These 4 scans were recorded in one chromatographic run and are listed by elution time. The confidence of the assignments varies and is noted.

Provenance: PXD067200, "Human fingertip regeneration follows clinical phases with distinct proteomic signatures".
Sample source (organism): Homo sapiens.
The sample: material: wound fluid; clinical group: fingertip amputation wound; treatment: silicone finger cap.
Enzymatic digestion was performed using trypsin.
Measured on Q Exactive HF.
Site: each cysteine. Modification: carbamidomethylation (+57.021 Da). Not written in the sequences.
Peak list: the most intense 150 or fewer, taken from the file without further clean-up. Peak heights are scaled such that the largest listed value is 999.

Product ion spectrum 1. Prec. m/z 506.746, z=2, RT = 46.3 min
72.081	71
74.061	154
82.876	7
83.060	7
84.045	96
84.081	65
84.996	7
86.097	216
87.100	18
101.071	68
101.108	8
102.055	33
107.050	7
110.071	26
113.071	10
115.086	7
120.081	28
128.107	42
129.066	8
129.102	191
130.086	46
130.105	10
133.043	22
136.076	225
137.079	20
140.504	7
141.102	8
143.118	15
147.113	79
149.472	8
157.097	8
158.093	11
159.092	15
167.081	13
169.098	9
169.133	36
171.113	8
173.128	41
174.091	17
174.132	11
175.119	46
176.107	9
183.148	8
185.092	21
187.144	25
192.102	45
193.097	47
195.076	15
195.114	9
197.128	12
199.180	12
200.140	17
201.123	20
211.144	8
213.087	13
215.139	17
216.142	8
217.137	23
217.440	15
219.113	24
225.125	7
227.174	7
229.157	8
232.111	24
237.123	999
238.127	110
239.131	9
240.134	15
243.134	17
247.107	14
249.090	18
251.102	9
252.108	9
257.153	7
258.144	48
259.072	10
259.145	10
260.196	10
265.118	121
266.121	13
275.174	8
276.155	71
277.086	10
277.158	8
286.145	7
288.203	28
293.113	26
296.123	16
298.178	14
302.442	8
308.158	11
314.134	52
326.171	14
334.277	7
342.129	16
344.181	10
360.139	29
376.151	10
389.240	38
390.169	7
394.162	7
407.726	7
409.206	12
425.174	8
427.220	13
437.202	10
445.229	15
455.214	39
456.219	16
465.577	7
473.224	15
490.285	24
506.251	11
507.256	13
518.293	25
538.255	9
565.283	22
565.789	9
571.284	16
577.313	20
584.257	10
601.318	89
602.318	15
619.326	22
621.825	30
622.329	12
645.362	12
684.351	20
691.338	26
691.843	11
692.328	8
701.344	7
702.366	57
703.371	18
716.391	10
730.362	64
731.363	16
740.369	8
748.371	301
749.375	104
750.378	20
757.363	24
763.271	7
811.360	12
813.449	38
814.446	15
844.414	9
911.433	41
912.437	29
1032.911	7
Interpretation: TYET[+27.9949]TLEK, probability 0.85; or TYETT[+27.9949]LEK, probability 0.05
The doubt is over which residue is modified.
Chemical formula: C44H69N9O18 | Cleavages seen: 7 of 7 | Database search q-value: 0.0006
Peak annotations, taking the likeliest candidate: 74.061 -> a1, 84.045 -> Imm-E-H2O, 84.081 -> Imm-K-NH3, 86.097 -> Imm-L/I, 87.100 -> Imm-L/I iso1, 101.108 -> Imm-K, 102.055 -> Imm-E, 129.102 -> y1-H2O, 130.086 -> y1-NH3, 130.105 -> y1-H2O iso1, 136.076 -> Imm-Y, 137.079 -> Imm-Y iso1, 147.113 -> y1, 187.144 -> int. TL-CO, 197.128 -> int. TL-H2O, 215.139 -> int. TL, 225.125 -> int. LE-H2O, 237.123 -> a2, 238.127 -> a2 iso1, 239.131 -> a2 iso2, 243.134 -> int. LE, 247.107 -> b2-H2O, 258.144 -> y2-H2O, 259.145 -> y2-H2O iso1, 265.118 -> b2, 266.121 -> b2 iso1, 276.155 -> y2, 277.158 -> y2 iso1, 293.113 -> int. YE, 326.171 -> int. T[+27.9949]TL-H2O, 342.129 -> int. ET[+27.9949]T-H2O, 344.181 -> int. T[+27.9949]TL, 360.139 -> int. ET[+27.9949]T, 376.151 -> b3-H2O, 389.240 -> y3, 394.162 -> b3, 473.224 -> int. ET[+27.9949]TL, 490.285 -> y4, 601.318 -> y5-H2O, 602.318 -> y5-H2O iso1, 619.326 -> y5, 730.362 -> y6-H2O, 731.363 -> y6-H2O iso1, 748.371 -> y6, 749.375 -> y6 iso1, 750.378 -> y6 iso2, 911.433 -> y7, 912.437 -> y7 iso1

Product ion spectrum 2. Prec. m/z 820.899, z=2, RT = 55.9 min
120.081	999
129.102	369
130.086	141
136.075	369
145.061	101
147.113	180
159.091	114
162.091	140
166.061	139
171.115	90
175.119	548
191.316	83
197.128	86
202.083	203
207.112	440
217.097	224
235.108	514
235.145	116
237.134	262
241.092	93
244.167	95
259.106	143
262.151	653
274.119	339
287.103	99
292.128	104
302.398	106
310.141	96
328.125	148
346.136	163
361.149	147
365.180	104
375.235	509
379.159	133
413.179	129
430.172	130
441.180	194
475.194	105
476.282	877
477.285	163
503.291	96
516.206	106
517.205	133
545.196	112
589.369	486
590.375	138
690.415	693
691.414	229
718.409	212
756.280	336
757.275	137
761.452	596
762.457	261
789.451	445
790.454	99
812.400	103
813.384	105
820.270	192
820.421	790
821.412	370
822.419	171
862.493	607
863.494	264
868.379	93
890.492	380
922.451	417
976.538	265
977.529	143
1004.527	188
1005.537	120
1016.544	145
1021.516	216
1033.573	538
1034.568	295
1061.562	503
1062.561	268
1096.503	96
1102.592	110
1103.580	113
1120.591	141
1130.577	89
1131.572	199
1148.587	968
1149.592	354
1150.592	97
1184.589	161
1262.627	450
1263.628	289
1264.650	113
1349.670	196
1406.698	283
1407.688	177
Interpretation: FSGSNS[+27.9949]GNTATLTISR, probability 0.45; or FSGSNSGNT[+27.9949]ATLTISR, probability 0.30; or FSGSNSGNTAT[+27.9949]LTISR, probability 0.10
The doubt is over which residue is modified.
Peak annotations, taking the likeliest candidate: 120.081 -> Imm-F, 145.061 -> int. SG, 175.119 -> y1, 202.083 -> int. SN, 207.112 -> a2, 217.097 -> b2-H2O, 235.108 -> b2, 241.092 -> int. GSN-H2O, 259.106 -> int. GSN, 262.151 -> y2, 274.119 -> b3-H2O, 292.128 -> b3, 346.136 -> int. SGSN, 361.149 -> b4-H2O, 375.235 -> y3, 379.159 -> b4, 475.194 -> b5-H2O, 476.282 -> y4, 477.285 -> y4 iso1, 589.369 -> y5, 590.375 -> y5 iso1, 690.415 -> y6, 691.414 -> y6 iso1, 761.452 -> y7, 762.457 -> y7 iso1, 812.400 -> precursor-NH3++, 862.493 -> y8, 863.494 -> y8 iso1, 976.538 -> y9, 1016.544 -> y10-NH3, 1033.573 -> y10, 1034.568 -> y10 iso1, 1130.577 -> y11-H2O, 1131.572 -> y11-NH3, 1148.587 -> y11, 1149.592 -> y11 iso1, 1150.592 -> y11 iso2, 1262.627 -> y12, 1263.628 -> y12 iso1, 1349.670 -> y13, 1406.698 -> y14

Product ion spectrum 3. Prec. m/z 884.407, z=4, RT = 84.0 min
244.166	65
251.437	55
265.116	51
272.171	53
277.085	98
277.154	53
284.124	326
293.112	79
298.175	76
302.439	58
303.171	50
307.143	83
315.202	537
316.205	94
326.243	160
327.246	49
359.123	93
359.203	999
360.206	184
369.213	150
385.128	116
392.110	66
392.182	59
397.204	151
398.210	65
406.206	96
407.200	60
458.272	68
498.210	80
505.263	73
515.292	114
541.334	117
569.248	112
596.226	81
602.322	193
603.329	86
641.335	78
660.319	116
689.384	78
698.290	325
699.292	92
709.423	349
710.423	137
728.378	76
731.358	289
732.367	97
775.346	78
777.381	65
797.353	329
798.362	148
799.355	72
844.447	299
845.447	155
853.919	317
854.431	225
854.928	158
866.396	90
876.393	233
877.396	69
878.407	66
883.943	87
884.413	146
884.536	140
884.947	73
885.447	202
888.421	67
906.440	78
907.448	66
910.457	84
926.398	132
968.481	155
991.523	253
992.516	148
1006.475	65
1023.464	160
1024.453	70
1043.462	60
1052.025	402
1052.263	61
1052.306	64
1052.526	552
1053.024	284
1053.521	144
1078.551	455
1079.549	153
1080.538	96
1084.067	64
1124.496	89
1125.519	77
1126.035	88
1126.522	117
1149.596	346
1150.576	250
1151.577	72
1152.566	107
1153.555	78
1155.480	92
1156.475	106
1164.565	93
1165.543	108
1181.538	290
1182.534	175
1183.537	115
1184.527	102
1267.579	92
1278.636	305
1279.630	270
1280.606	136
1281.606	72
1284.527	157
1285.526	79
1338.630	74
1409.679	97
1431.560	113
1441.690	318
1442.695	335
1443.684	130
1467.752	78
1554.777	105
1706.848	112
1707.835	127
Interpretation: SHCIAEVENDEM[+15.9949]PADLPSLAADFVESK[+42.0470]DVCK, probability 0.30
Peak annotations: 307.143 -> y2, 385.128 -> b3, 406.206 -> y3, 498.210 -> b4, 569.248 -> b5, 698.290 -> b6, 699.292 -> b6 iso1, 797.353 -> b7, 798.362 -> b7 iso1, 854.431 -> y15++, 854.928 -> y15++ iso1, 926.398 -> b8, 968.481 -> y17++, 1126.035 -> y20++, 1155.480 -> b10, 1156.475 -> b10 iso1, 1284.527 -> b11, 1285.526 -> b11 iso1, 1431.560 -> b12

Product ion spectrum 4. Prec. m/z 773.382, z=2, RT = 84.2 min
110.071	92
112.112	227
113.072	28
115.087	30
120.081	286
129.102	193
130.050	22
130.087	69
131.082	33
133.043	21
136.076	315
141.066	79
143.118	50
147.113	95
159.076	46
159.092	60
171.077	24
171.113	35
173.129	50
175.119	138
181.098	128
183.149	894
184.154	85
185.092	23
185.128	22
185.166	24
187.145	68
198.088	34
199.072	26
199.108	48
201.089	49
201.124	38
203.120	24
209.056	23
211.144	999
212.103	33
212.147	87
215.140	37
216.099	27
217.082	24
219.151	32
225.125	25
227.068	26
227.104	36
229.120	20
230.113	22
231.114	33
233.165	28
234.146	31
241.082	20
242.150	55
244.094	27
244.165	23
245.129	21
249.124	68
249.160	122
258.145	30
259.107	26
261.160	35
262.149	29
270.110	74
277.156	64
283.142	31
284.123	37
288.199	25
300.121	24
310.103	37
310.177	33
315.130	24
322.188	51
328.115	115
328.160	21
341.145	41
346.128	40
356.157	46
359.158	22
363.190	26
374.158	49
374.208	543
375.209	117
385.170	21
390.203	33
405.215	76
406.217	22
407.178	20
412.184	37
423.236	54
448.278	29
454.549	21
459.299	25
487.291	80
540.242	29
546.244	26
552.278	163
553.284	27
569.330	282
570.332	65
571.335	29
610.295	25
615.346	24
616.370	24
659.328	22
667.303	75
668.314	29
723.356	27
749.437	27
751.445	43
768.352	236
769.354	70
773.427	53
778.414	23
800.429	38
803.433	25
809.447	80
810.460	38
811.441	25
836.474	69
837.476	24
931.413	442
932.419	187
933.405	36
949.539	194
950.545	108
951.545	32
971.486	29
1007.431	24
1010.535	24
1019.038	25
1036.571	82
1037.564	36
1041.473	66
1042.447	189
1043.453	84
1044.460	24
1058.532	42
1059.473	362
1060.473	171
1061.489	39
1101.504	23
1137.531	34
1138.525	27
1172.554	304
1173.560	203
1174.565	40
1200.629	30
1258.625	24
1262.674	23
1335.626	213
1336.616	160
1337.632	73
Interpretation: [+26.0157]-ALYLQYTDETFR, probability 0.85
Cleavages seen: 10 of 11 | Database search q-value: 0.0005
Peak annotations: 120.081 -> Imm-F, 136.076 -> Imm-Y, 175.119 -> y1, 183.149 -> a2, 184.154 -> a2 iso1, 199.072 -> int. TD-H2O, 211.144 -> b2, 212.147 -> b2 iso1, 217.082 -> int. TD, 231.114 -> int. TF-H2O, 242.150 -> int. LQ, 249.124 -> int. TF, 249.160 -> int. LY-CO, 277.156 -> int. LY, 322.188 -> y2, 374.208 -> b3, 375.209 -> b3 iso1, 405.215 -> int. YLQ, 406.217 -> int. YLQ iso1, 423.236 -> y3, 459.299 -> a4, 487.291 -> b4, 552.278 -> y4, 553.284 -> y4 iso1, 615.346 -> b5, 667.303 -> y5, 768.352 -> y6, 769.354 -> y6 iso1, 778.414 -> b6, 931.413 -> y7, 932.419 -> y7 iso1, 1041.473 -> y8-H2O, 1042.447 -> y8-NH3, 1043.453 -> y8-NH3 iso1, 1044.460 -> y8-NH3 iso2, 1059.473 -> y8, 1060.473 -> y8 iso1, 1172.554 -> y9, 1173.560 -> y9 iso1, 1174.565 -> y9 iso2, 1335.626 -> y10